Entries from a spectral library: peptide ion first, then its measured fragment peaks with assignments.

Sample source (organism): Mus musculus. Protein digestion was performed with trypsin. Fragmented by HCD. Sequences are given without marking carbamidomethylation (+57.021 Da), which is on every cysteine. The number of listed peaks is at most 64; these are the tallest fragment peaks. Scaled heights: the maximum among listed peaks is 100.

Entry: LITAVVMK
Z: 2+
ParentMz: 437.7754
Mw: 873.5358
productMz: [70.066, 72.081, 81.071, 84.081, 86.097, 102.055, 102.092, 110.071, 120.081, 123.117, 128.107, 129.102, 130.086, 136.076, 143.094, 143.118, 145.050, 147.113, 162.076, 165.107, 166.159, 173.092, 173.128, 175.119, 179.082, 184.133, 185.165, 193.139, 199.180, 202.107, 207.135, 213.160, 216.123, 217.025, 227.140, 227.175, 228.122, 245.149, 246.131, 250.154, 265.160, 272.163, 278.151, 284.186, 284.517, 284.683, 284.851, 306.695, 324.217, 325.722, 327.226, 334.729, 346.149, 366.228, 370.565, 371.229, 377.221, 384.737, 406.748, 416.228, 426.273, 485.287, 648.372, 664.382]
relInt: [10, 14, 17, 17, 100, 5, 7, 7, 30, 70, 5, 17, 17, 11, 45, 4, 8, 19, 6, 17, 4, 5, 4, 15, 4, 25, 15, 9, 46, 78, 5, 6, 20, 7, 8, 6, 5, 12, 8, 8, 12, 17, 8, 22, 11, 26, 4, 8, 5, 4, 4, 6, 5, 4, 4, 8, 5, 9, 7, 5, 4, 11, 9, 8]
assignment: [null, "V immonium", null, "K-NH3 immonium", "L/I immonium", null, null, null, null, null, null, "y1-H2O", "y1-NH3", null, null, null, null, "y1", null, null, null, null, null, null, null, null, null, null, "a2", null, null, null, null, null, null, "b2", null, null, null, null, null, null, "y2", null, null, null, null, null, null, null, null, null, null, null, null, "int. TAVV", "y3", null, null, null, null, null, "y6", null]
ID confidence: strong

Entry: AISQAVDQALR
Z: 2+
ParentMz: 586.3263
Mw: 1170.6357
productMz: [84.045, 84.081, 86.097, 101.071, 102.092, 105.066, 110.071, 120.081, 123.116, 128.107, 129.102, 130.087, 136.076, 143.118, 147.113, 157.133, 173.128, 175.119, 184.170, 185.092, 185.128, 197.128, 201.123, 202.107, 216.026, 216.053, 216.097, 219.148, 228.133, 242.149, 256.128, 260.196, 272.164, 284.186, 287.135, 288.202, 305.158, 327.166, 385.268, 398.203, 402.208, 485.280, 485.756, 487.301, 568.269, 577.272, 583.312, 602.327, 634.291, 640.337, 647.309, 656.358, 657.373, 701.396, 702.380, 704.337, 711.372, 772.428, 775.383, 782.404, 819.410, 846.414, 900.484, 987.520]
relInt: [23, 34, 100, 18, 29, 9, 26, 36, 10, 8, 54, 16, 32, 9, 29, 69, 9, 42, 24, 27, 28, 13, 14, 24, 8, 15, 27, 10, 8, 8, 39, 14, 9, 33, 17, 9, 7, 36, 18, 22, 8, 8, 8, 15, 8, 9, 7, 27, 8, 17, 9, 8, 12, 30, 9, 27, 10, 47, 14, 9, 8, 8, 8, 26]
assignment: ["Q-NH3 immonium", null, "L/I immonium", "Q immonium", null, null, null, null, null, null, null, null, null, null, null, "a2", null, "y1", null, null, "b2", null, null, null, null, null, null, null, null, null, null, null, "b3", null, "int. SQA", "y2", null, null, null, null, null, null, "y9-NH3++", "y4", null, null, null, "y5", null, null, null, null, null, "y6", null, null, null, "y7", null, null, null, null, "y8", "y9"]
ID confidence: very strong

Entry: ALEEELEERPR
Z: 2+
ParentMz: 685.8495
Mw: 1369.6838
productMz: [110.072, 112.087, 120.081, 123.117, 129.102, 130.086, 136.076, 143.118, 147.113, 157.133, 158.093, 167.056, 171.113, 173.129, 175.119, 185.128, 200.103, 201.124, 202.107, 221.085, 225.043, 239.095, 249.160, 259.093, 272.171, 276.159, 284.186, 299.063, 314.172, 341.020, 342.168, 355.070, 359.028, 400.226, 402.212, 428.274, 429.087, 430.091, 431.088, 443.217, 464.748, 485.285, 529.268, 540.287, 557.314, 567.365, 572.258, 585.376, 593.784, 650.331, 668.382, 669.332, 676.362, 676.834, 677.345, 724.344, 782.430, 911.455, 936.502, 1040.500, 1057.538, 1071.526, 1099.528, 1169.552]
relInt: [21, 10, 9, 9, 34, 10, 18, 11, 16, 32, 9, 9, 7, 8, 41, 32, 12, 7, 100, 8, 11, 10, 7, 8, 29, 8, 56, 7, 8, 7, 8, 22, 34, 11, 25, 17, 15, 23, 11, 9, 17, 59, 19, 8, 20, 7, 10, 8, 19, 11, 14, 15, 9, 13, 10, 8, 7, 8, 13, 10, 8, 7, 9, 10]
assignment: [null, "R-NH3 immonium", null, null, null, null, null, null, null, "a2", "y1-NH3", null, null, null, "y1", "b2", null, null, null, null, null, null, null, null, "y2", null, null, null, "b3", null, null, null, null, "y6++", null, "y3", null, null, null, "b4", "y7++", null, "y8++", "y4-NH3", "y4", null, "b5", null, "y9++", "y10++", null, "y5-NH3", null, null, "prec-NH3++", null, null, "y7-NH3", null, "y8-NH3", "y8", null, "b9", "y9-NH3"]
ID confidence: very strong